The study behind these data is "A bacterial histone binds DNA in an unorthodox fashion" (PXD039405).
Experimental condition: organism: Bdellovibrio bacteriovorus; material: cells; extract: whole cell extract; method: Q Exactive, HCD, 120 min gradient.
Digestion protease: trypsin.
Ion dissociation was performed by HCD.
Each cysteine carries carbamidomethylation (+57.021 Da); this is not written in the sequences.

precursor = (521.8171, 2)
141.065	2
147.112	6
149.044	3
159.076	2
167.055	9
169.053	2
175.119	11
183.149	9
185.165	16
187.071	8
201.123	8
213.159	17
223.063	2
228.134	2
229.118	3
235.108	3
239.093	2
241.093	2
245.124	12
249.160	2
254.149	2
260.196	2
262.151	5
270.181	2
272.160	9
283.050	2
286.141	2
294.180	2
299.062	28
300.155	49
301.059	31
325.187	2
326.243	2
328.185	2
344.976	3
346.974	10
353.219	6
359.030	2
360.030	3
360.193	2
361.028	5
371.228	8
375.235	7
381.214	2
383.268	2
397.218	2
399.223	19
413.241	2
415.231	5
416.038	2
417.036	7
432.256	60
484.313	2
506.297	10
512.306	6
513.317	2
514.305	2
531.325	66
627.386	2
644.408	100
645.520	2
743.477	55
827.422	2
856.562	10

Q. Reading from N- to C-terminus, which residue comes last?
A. Arginine, written R.

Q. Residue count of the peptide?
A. Residue count: 10.

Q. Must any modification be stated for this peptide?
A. No, there is none to report.

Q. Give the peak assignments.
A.
175.119 y1 +R
262.151 y2 +S
375.235 y3 +I
432.256 y4 +G
531.325 y5 +V
644.408 y6 +L
743.477 y7 +V
856.562 y8 +I
187.071 b2 +AD
300.155 b3 +I
399.223 b4 +V
512.306 b5 +L
245.124 y2-NH3
415.231 y4-NH3
513.317 y5-H2O
627.386 y6-NH3
381.214 b4-H2O
159.076 a2
272.160 a3
371.228 a4
484.313 a5
185.165 internal-IV-CO
201.123 internal-IS
213.159 internal-IV
229.118 internal-DI
270.181 internal-LVG
326.243 internal-IVL
328.185 internal-DIV
383.268 internal-LVGI

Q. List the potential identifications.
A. ADIVLVGISR
P(correct): 99%
Other candidates: none in contention

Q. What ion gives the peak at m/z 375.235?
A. Identity of m/z 375.235: y3 - the last 3 residues (ISR), charge 1+.

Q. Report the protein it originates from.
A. Putative pyruvate, phosphate dikinase regulatory protein (Bd1093, Q6MNY2, Bdellovibrio bacteriovorus), residues 147 to 156.

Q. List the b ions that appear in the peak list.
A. b2, b3, b4 and b5.

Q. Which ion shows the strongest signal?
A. At m/z 644.408: y6, corresponding to the last 6 residues (LVGISR), charge 1+.